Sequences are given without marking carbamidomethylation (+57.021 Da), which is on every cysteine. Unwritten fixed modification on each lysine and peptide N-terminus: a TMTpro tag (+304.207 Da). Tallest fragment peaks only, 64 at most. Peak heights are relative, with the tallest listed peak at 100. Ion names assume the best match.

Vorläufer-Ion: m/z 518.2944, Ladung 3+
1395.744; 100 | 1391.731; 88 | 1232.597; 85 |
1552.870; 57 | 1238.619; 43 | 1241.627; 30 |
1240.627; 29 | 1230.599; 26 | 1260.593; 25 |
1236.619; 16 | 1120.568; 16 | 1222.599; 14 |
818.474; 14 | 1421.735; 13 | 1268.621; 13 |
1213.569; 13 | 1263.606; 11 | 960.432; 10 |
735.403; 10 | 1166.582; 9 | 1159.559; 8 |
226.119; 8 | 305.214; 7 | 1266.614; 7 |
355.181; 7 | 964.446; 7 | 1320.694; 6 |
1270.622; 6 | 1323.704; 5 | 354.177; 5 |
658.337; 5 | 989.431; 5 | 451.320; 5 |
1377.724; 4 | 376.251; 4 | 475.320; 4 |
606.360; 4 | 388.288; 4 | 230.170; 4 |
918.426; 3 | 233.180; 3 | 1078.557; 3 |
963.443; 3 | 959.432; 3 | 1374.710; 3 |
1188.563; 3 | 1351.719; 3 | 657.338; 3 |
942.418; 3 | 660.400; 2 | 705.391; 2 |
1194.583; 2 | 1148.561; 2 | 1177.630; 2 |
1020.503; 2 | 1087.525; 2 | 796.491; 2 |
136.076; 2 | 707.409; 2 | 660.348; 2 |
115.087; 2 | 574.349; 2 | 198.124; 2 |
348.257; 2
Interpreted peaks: nothing assigned
Candidates, best first: no peptide assigned
Observed mass: 1551.861 Da

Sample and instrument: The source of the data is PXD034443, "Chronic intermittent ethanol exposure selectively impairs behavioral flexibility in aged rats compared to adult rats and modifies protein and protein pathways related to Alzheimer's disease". This one is from Rattus norvegicus. Recorded for this sample: material: hippocampus; time: aged (70 weeks old at start); tmt mix: ethanol gavage and water gavage rats; fraction: 12. The enzyme used for digestion was trypsin. The data come from Q Exactive HF.